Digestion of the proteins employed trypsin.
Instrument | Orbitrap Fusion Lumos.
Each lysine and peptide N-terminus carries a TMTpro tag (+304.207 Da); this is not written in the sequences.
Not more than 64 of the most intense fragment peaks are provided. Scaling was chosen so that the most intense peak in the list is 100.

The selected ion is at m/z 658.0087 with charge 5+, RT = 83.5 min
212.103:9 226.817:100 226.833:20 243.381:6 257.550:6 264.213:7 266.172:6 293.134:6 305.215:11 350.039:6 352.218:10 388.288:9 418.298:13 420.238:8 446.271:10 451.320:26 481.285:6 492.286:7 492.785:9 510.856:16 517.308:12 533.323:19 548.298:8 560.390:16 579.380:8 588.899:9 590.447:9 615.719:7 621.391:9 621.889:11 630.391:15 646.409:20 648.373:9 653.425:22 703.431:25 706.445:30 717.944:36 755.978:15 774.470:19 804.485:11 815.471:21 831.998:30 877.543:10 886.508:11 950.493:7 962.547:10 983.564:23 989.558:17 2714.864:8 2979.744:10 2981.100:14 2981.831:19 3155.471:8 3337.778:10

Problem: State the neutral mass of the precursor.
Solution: It is 3285.007 Da, since (m/z − 1.00728) × 5 gives that value.

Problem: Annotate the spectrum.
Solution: 451.320 [y1], 579.380 [y2], 621.391 [y5 2+], 706.445 [y7 2+], 755.978 [y8 2+], 510.856 [b4 2+], 560.390 [b5 2+], 588.899 [b6 2+], 653.425 [b7 2+], 717.944 [b8 2+], 831.998 [b10 2+], 305.215 [cleaved tag], 621.889 [y5 2+ M+1]

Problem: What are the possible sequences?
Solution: GIIKVGEEVEIVGIKETQK
ID confidence: firm, 98%
Likely also present: DLLGATNPANALAGTLR [z=3] - 446.271 [y4], 517.308 [y5], 533.323 [b2], 630.391 [y6], 646.409 [b3], 703.431 [b4], 774.470 [b5], 815.471 [y8], 886.508 [y9], 983.564 [y10], 989.558 [b7]